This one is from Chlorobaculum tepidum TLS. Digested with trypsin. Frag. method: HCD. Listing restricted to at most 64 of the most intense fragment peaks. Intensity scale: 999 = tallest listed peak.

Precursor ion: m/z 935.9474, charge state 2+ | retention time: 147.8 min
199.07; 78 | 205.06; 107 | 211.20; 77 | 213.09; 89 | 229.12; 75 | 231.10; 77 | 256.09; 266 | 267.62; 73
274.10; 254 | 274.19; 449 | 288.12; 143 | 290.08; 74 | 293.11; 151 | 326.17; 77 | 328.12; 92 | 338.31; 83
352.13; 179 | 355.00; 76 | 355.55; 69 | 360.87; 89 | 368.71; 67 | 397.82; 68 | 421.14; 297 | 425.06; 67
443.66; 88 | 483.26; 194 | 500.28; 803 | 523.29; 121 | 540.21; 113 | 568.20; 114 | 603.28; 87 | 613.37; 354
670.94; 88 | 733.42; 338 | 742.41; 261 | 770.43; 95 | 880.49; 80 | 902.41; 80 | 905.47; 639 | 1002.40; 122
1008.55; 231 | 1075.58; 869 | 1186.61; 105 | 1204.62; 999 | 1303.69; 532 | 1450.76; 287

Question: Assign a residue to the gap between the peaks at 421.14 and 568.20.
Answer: The gap is 147.06, which matches phenylalanine (F), residue mass 147.07.

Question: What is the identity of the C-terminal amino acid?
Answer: Arginine, R.

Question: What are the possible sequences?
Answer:
1. DTGM[Oxidation]FVEGIYEIPEVR 99%

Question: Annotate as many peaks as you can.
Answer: {"199.07": "b2-H2O+", "205.06": "int(GM[Oxidation])", "229.12": "int(VE)", "256.09": "b3-H2O+", "274.10": "b3+", "274.19": "y2+", "293.11": "int(YE)", "326.17": "int(PEV)", "352.13": "int(GM[Oxidation]F)", "421.14": "b4+", "483.26": "y4-NH3+", "500.28": "y4+", "540.21": "a5+", "568.20": "b5+", "613.37": "y5+", "742.41": "y6+", "905.47": "y7+", "1075.58": "y9+", "1186.61": "y10-H2O+", "1204.62": "y10+", "1303.69": "y11+", "1450.76": "y12+"}
Probable second peptide in the scan: IGETEYGIGAFPIGGYVK, charge 2, m/z 935.98; its peaks: y5+ 523.29, y7+ 733.42, y8+ 880.49, y10+ 1008.55